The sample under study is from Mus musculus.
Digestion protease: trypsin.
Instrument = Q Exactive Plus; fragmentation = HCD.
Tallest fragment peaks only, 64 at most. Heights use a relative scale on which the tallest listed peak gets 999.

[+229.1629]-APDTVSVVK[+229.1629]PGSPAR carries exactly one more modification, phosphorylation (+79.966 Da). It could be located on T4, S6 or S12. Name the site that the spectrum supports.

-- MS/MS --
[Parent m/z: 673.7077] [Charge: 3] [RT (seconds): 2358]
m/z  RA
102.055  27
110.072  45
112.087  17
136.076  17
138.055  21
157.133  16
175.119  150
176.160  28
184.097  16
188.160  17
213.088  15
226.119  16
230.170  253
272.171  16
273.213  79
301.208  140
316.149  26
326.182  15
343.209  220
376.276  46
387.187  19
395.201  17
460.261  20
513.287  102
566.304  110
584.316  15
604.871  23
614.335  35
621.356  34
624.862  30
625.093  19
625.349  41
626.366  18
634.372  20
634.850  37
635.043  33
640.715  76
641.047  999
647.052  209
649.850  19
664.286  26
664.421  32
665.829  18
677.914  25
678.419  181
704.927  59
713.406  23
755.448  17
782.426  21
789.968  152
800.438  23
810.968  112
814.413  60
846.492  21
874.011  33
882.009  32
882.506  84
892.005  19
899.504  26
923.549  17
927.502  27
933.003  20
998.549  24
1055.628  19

Putting the modification on S12 matches y6 at 664.286, b9++ at 678.419 and b7 at 899.504; putting it on S6 does not. The ions b4 at 614.335, y6 at 664.286 and b9++ at 678.419 fit S12 and not T4. The modified site is S12, giving [+229.1629]-APDTVSVVK[+229.1629]PGS[+79.9663]PAR.

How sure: very high
Ions assigned: 175.119 [y1 +R], 343.209 [y3 +PA], 664.286 [y6 +PGS[+79.9663]], 301.208 [b1 +[+229.1629]-A], 513.287 [b3 +PD], 614.335 [b4 +T], 713.406 [b5 +V], 800.438 [b6 +S], 899.504 [b7 +V], 678.419 [b9++ +VK[+229.1629]], 326.182 [y3-NH3], 566.304 [y6-H3PO4], 604.871 [y10-H3PO4++], 704.927 [y12-H3PO4++], 810.968 [y14-H3PO4++], 782.426 [b6-H2O], 789.968 [b12-H3PO4++], 874.011 [b14-H3PO4++], 273.213 [a1], 641.047 [prec-H3PO4+++], 213.088 [internal-PD], 316.149 [internal-DTV], 112.087 [imm R-NH3], 230.170 [intact tag]